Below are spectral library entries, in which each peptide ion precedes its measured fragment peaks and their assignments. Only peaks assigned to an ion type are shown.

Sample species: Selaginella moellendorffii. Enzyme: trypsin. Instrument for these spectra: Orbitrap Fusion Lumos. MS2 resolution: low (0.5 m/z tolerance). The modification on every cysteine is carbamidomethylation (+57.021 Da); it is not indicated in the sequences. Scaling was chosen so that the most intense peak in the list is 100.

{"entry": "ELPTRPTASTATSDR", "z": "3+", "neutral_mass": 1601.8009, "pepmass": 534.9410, "mz_array": [681.17,454.49,632.63,478.24,549.39,657.72,377.42,504.11,215.29,243.22], "intensity_array": [100.00,55.14,42.83,20.77,10.11,7.47,6.94,6.90,5.18,4.83], "ann": ["y13++","y13+++","y12++","y4+","y5+","b13++","y3+","y10++","a2+","b2+"]}
ID confidence: confident, 99%